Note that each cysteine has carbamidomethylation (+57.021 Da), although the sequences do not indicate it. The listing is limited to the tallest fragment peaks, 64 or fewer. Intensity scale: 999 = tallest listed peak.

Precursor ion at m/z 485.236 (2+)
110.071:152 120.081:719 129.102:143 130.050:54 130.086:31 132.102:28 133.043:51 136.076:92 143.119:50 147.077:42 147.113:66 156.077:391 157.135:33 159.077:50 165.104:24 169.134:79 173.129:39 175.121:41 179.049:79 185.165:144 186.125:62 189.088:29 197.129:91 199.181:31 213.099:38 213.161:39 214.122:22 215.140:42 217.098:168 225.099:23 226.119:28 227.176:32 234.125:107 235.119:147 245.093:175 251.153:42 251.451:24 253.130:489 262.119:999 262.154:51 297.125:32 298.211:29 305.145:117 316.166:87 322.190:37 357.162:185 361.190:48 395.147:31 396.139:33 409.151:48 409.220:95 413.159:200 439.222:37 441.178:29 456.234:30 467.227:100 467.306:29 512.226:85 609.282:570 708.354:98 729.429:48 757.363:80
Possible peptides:
* FNVPVCPH, 99%
Formula: C44H64N12O11S
Monoisotopic mass: 968.4538 Da
Share of listed intensity explained: 67%
Bonds covered: 6 of 7
Protein match: Mitochondrial enolase superfamily member 1 (enosf1, F1Q510)
Position in protein: 347-354
Taxon: Danio rerio
Measured neutral mass: 968.457 Da
Termini: one end was not made by the enzyme
Assigned peaks:
110.071 → imm. H
120.081 → imm. F
133.043 → imm. C(cam)
156.077 → y(1)
169.134 → internal VP-CO
197.129 → internal VP
234.125 → a(2)
235.119 → y(2)-H2O
245.093 → b(2)-NH3
253.130 → y(2)
262.119 → b(2)
305.145 → y(5)++
357.162 → internal PVC
361.190 → b(3)
413.159 → y(3)
512.226 → y(4)
609.282 → y(5)
708.354 → y(6)

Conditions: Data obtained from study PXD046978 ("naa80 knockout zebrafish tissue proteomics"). The material is from Danio rerio. Sample details: material: gut; genotype: wild type. Digest: trypsin. Instrument: Orbitrap Exploris 480; fragmentation: HCD.